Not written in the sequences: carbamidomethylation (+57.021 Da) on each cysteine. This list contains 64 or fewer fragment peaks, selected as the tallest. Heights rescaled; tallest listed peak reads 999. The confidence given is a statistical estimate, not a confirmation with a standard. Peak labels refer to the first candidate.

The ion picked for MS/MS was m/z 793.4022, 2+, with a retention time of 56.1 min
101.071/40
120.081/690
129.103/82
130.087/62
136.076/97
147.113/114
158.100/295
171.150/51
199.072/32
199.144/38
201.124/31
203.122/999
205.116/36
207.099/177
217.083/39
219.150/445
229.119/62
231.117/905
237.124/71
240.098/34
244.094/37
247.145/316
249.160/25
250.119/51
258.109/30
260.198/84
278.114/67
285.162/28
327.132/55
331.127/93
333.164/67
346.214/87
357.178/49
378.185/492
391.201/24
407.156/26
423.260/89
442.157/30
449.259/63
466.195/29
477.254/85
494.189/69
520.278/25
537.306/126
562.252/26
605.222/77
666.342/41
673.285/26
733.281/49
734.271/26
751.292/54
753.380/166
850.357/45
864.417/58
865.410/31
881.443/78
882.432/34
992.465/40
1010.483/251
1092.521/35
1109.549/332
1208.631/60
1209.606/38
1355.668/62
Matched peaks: 101.071 [Imm-Q], 120.081 [Imm-F], 129.103 [y1-H2O], 130.087 [y1-NH3], 136.076 [Imm-Y], 147.113 [y1], 171.150 [internal VV-CO], 199.072 [internal SE-H2O], 199.144 [internal VV], 201.124 [internal VE-CO], 203.122 [a2], 217.083 [internal SE], 219.150 [internal VF-CO], 229.119 [internal VE], 231.117 [b2], 240.098 [internal EQ-H2O], 244.094 [internal EN], 247.145 [internal VF], 250.119 [internal NY-CO], 258.109 [internal EQ], 260.198 [y2], 278.114 [internal NY], 331.127 [internal SEN], 346.214 [internal VFV], 357.178 [internal VEQ], 378.185 [b3], 391.201 [internal NYI], 407.156 [internal ENY], 423.260 [y3], 449.259 [a4], 477.254 [b4], 494.189 [internal SENY], 520.278 [y4-NH3], 537.306 [y4], 666.342 [y5], 753.380 [y6], 864.417 [y7-NH3], 881.443 [y7], 992.465 [y8-H2O], 1010.483 [y8], 1092.521 [y9-NH3], 1109.549 [y9]
Interpretation: MVFVVEQSENYIK [confident, 99%]
Chemical formula: C72H112N16O22S | Explained intensity: 83% | Bonds covered: 11 of 12 | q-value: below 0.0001 | Protein match: Elongation factor P (efp, A0A0B7GVF3) | Residues: 129-141 | Order not shown by the fragments: M1-V2

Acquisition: The sample: material: cell pellet. The protease used was trypsin. Instrument of acquisition: Q Exactive.